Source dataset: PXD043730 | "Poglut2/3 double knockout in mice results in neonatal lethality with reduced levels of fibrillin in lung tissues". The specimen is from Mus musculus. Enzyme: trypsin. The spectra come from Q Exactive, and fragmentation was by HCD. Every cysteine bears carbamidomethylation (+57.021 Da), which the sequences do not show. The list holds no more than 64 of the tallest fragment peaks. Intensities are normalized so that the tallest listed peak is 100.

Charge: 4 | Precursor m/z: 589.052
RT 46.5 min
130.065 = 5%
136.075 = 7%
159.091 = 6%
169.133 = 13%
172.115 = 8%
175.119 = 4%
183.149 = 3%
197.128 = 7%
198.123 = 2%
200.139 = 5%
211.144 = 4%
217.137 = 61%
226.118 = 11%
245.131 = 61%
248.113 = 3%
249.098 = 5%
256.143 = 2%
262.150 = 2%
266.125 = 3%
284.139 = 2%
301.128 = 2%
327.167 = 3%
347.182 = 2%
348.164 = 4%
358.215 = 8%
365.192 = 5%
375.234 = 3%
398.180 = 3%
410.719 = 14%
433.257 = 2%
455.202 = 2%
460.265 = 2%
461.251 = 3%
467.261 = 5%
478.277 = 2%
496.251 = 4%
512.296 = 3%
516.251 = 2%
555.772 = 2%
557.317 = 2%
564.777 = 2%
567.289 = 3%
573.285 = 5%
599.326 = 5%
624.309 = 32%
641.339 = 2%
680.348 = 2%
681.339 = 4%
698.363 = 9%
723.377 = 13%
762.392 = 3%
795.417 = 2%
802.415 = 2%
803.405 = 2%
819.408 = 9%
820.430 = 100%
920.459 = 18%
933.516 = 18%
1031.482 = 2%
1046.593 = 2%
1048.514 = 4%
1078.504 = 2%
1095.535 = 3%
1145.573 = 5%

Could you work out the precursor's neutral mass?
The value is 2352.179 Da, the product of (m/z − 1.00728) and 4.

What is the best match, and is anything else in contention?
QHVIYGPWNLPQTGYSHLSR, probability 99%

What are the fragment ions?
175.119 = y1, 262.150 = y2, 375.234 = y3, 512.296 = y4, 599.326 = y5, 762.392 = y6, 819.408 = y7, 920.459 = y8, 1048.514 = y9, 1145.573 = y10, 573.285 = y10++, 266.125 = b2, 365.192 = b3, 478.277 = b4, 641.339 = b5, 698.363 = b6, 795.417 = b7, 1095.535 = b9, 1031.482 = y9-NH3, 516.251 = y9-NH3++, 564.777 = y10-NH3++, 248.113 = b2-H2O, 249.098 = b2-NH3, 347.182 = b3-H2O, 348.164 = b3-NH3, 460.265 = b4-H2O, 461.251 = b4-NH3, 624.309 = b5-NH3, 680.348 = b6-H2O, 681.339 = b6-NH3, 1078.504 = b9-NH3, 327.167 = int PQT, 398.180 = int PWN, 455.202 = int GPWN, 136.075 = imm Y, 159.091 = imm W

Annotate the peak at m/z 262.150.
The peak at m/z 262.150 belongs to y2, i.e. the last 2 residues (SR), charge 1+.